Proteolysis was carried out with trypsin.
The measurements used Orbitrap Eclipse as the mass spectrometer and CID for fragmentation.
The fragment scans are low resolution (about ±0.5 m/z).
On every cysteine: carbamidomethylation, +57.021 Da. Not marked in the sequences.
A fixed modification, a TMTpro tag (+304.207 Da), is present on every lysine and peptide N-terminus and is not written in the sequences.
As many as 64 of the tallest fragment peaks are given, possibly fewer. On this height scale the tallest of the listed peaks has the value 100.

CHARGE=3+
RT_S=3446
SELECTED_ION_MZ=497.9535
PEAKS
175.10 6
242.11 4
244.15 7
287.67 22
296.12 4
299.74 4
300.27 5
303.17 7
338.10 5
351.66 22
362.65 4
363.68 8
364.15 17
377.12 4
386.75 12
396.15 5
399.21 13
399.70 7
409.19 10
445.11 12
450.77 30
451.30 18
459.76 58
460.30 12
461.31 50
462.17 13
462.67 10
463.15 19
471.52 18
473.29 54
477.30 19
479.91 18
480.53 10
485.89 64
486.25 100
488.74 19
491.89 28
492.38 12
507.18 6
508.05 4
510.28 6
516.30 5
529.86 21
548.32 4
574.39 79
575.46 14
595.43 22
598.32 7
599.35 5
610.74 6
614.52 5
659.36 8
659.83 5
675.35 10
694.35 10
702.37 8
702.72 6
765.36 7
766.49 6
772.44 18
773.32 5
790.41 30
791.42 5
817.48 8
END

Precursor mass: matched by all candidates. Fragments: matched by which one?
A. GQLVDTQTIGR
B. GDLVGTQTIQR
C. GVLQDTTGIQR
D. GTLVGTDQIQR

Answer C: GVLQDTTGIQR.

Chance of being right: 99%
Identified fragments:
175.10 y1
303.17 y2
473.29 y4
287.67 y5++
675.35 y6
338.10 y6++
790.41 y7
516.30 y9++
461.31 b2
702.37 b4
817.48 b5
409.19 b5++
510.28 b7++
595.43 b9++
659.36 b10++
399.21 y3-NH3
772.44 y7-H2O
386.75 y7-H2O++
529.86 b8-H2O++
450.77 b6-H2O++ or y8-H2O++
459.76 y8++ or b6++
574.39 y5 or b3
462.17 b2 isotope
773.32 y7-H2O isotope
791.42 y7 isotope